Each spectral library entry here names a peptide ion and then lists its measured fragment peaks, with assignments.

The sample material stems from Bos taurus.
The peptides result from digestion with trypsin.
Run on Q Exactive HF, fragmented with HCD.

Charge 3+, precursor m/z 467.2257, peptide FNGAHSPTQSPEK
1) m/z 143.1181 (I 164)
2) m/z 147.1131 (I 403) = y1
3) m/z 158.0930 (I 156)
4) m/z 166.0614 (I 145)
5) m/z 175.0871 (I 123)
6) m/z 175.1190 (I 599)
7) m/z 183.4804 (I 105)
8) m/z 192.0768 (I 177)
9) m/z 199.1082 (I 225)
10) m/z 205.3347 (I 103)
11) m/z 207.1126 (I 169)
12) m/z 209.1040 (I 518)
13) m/z 216.9414 (I 999)
14) m/z 217.0974 (I 403)
15) m/z 217.4726 (I 107)
16) m/z 225.0984 (I 183)
17) m/z 227.1031 (I 240)
18) m/z 233.0920 (I 335)
19) m/z 234.1220 (I 115) = a2
20) m/z 245.0925 (I 190) = b2-NH3
21) m/z 248.1145 (I 137)
22) m/z 251.1025 (I 396)
23) m/z 262.1184 (I 131) = b2
24) m/z 266.1253 (I 248) = int(GAH)
25) m/z 279.0979 (I 183)
26) m/z 297.6722 (I 185)
27) m/z 304.1107 (I 241)
28) m/z 322.1872 (I 150)
29) m/z 342.9847 (I 96)
30) m/z 363.1401 (I 122)
31) m/z 373.2098 (I 510) = y3
32) m/z 395.2050 (I 114)
33) m/z 410.9691 (I 108)
34) m/z 413.2267 (I 232)
35) m/z 460.2396 (I 338) = y4
36) m/z 496.7440 (I 120) = y9-H2O++
37) m/z 505.7464 (I 111) = y9++
38) m/z 524.2557 (I 137)
39) m/z 539.2592 (I 342)
40) m/z 559.2793 (I 128)
41) m/z 579.2878 (I 115)
42) m/z 581.2853 (I 273)
43) m/z 588.3046 (I 157) = y5
44) m/z 594.3383 (I 204)
45) m/z 618.2859 (I 203) = b12-H2O++
46) m/z 626.8112 (I 110) = y12++
47) m/z 654.2829 (I 364)
48) m/z 655.2897 (I 798)
49) m/z 689.3653 (I 132)
50) m/z 752.2990 (I 161)
51) m/z 769.3348 (I 140)
52) m/z 770.3163 (I 688)
53) m/z 786.4080 (I 612) = y7
54) m/z 873.4226 (I 310) = y8
55) m/z 963.4979 (I 120)
Certainty: secure, 99%